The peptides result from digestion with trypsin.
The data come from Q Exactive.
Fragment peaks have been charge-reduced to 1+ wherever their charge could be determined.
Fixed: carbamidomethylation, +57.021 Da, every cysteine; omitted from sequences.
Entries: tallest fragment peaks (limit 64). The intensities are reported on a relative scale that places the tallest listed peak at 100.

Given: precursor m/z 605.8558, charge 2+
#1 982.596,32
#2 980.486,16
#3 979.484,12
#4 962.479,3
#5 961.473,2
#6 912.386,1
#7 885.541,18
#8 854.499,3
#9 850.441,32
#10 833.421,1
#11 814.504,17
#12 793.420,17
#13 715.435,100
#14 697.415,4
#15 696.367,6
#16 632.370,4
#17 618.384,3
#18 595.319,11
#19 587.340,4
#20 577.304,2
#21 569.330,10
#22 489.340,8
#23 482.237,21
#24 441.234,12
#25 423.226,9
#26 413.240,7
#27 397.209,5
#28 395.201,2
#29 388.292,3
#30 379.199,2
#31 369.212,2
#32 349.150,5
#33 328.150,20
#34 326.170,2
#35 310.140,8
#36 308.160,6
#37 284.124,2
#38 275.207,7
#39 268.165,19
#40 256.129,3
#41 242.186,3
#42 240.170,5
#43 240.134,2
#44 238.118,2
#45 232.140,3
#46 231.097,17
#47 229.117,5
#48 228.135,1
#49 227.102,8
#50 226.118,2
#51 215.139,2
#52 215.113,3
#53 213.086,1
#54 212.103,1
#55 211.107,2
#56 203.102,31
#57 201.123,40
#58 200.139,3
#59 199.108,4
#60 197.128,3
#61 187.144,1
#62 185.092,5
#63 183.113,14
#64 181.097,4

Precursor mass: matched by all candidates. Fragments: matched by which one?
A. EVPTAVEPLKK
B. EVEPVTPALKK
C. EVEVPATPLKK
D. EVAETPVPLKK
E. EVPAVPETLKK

Answer: E

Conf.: 99%
Explained peaks: 715.44 = y6 | 201.12 = a2 | 982.60 = y9 | 203.10 = internal ET-CO | 328.15 = internal PET | 268.17 = internal VPA | 885.54 = y8 | 231.10 = internal ET | 814.50 = y7 | 441.23 = internal PETL | 569.33 = internal PETLK | 489.34 = y4 | 227.10 = internal PE | 310.14 = internal PET-H2O | 275.21 = y2 | 308.16 = b3-H2O | 229.12 = b2 | 397.21 = b4 | 199.11 = internal PE-CO | 388.29 = y3 | 242.19 = internal LK | 197.13 = internal VP | 618.38 = y5 | 369.21 = a4 | 215.14 = internal TL | 211.11 = b2-H2O | 379.20 = b4-H2O | 326.17 = b3 | 187.14 = internal TL-CO | 213.09 = internal ET-H2O